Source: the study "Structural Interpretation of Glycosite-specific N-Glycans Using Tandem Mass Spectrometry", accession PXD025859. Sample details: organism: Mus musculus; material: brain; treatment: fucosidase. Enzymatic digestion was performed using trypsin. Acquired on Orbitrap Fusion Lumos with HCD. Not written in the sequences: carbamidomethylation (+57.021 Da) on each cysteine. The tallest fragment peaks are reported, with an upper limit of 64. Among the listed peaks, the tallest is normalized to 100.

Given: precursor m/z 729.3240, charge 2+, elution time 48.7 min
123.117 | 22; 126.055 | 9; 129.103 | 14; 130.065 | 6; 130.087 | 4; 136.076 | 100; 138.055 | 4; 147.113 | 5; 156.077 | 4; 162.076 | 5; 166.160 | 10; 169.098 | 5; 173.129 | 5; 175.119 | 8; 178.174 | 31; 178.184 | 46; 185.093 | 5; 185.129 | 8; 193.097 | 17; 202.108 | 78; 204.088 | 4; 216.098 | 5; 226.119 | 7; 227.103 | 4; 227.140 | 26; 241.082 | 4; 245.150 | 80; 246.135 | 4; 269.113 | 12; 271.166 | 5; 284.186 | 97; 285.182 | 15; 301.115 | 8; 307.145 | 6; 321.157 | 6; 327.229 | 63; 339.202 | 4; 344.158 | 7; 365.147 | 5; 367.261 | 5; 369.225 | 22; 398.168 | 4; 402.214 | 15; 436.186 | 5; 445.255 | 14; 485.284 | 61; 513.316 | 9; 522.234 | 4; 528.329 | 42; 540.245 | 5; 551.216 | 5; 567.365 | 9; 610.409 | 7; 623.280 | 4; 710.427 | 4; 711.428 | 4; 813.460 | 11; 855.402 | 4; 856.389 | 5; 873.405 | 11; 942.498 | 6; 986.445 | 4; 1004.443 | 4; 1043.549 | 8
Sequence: GVGSNAATSQMAGGYS (confidence 0.60) / another sequence or form (confidence 0.40)
Measured neutral mass: 1456.633 Da
Peaks accounted for: 269.113 is y2, 873.405 is b10, 1004.443 is b11, 365.147 is y4-H2O, 436.186 is y5-H2O, 398.168 is b5-NH3, 540.245 is b7-NH3, 855.402 is b10-H2O, 856.389 is b10-NH3, 986.445 is b11-H2O, 129.103 is a2, 136.076 is immonium Y